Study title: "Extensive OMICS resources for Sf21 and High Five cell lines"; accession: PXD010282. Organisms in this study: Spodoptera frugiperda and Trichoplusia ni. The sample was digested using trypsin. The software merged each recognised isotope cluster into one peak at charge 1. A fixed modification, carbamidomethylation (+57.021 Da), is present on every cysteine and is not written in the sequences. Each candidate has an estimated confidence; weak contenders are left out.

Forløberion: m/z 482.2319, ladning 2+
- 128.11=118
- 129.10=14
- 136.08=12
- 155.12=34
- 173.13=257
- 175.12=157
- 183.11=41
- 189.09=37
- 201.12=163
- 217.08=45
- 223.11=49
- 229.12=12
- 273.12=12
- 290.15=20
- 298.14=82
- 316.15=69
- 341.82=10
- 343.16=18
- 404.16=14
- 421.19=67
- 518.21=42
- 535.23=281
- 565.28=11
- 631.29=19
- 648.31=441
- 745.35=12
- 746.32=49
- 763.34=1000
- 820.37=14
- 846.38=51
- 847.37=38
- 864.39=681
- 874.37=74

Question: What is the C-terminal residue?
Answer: Arginine (R)

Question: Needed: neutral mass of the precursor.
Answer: In daltons, 962.449, from (m/z − 1.00728) × 2.

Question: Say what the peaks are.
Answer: y1 +R 175.12; y2 +D 290.15; y3 +M 421.19; y4 +N 535.23; y5 +L 648.31; y6 +D 763.34; y7 +T 864.39; b2 +VT 201.12; b3 +D 316.15; y2-NH3 273.12; y3-NH3 404.16; y4-NH3 518.21; y5-NH3 631.29; y6-NH3 746.32; y7-H2O 846.38; y7-NH3 847.37; b2-H2O 183.11; b3-H2O 298.14; a2 173.13; internal TD-CO 189.09; internal TD 217.08; internal DL 229.12; internal DLN 343.16

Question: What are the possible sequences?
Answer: VTDLNMDR [0.99]

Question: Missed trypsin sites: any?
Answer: There are none.

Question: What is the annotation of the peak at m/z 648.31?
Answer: m/z 648.31 is labelled y5, which refers to the last 5 residues (LNMDR), charge 1+.

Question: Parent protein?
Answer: Protein regulator of cytokinesis 1 isoform X1 (LOC118267738, A0A9R0DMY7, Spodoptera frugiperda), residues 220 to 227 (not unique: other genes encoding it, 3).

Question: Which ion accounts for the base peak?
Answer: At m/z 763.34 the ion is y6, which denotes the last 6 residues (DLNMDR), charge 1+.